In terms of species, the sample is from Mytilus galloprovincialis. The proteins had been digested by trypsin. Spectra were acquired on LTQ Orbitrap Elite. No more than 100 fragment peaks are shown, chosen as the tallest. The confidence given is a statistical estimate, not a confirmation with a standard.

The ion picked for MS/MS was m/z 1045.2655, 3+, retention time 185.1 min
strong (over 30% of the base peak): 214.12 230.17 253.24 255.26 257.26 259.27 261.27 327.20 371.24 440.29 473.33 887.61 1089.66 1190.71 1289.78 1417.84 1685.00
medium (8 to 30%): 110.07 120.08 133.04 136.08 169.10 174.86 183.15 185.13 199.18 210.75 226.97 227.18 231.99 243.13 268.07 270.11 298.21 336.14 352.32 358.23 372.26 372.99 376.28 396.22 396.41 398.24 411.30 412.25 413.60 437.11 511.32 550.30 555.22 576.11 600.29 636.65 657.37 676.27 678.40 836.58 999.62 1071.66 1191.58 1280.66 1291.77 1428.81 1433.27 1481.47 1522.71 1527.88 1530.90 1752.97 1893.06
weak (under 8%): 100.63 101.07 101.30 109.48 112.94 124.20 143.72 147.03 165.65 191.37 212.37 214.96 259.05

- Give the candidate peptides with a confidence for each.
  - NVLIAILDTGVDPGAPGLQVTSDGK[TMT6plex]PK[TMT6plex] - 99%

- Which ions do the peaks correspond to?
  m/z 101.07: immonium Q
m/z 214.12: b2
m/z 230.17: cleaved tag
m/z 270.11: internal DPG
m/z 298.21: internal LIA
m/z 327.20: b3
m/z 376.28: y1
m/z 396.22: internal PGLQ
m/z 398.24: internal GLQV
m/z 411.30: internal LIAI
m/z 440.29: b4
m/z 473.33: y2
m/z 511.32: b5
m/z 887.61: y4
m/z 1071.66: y6-H2O
m/z 1089.66: y6
m/z 1190.71: y7
m/z 1289.78: y8
m/z 1417.84: y9
m/z 1685.00: y12
m/z 1893.06: y15-NH3

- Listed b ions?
  b2, b3, b4 and b5.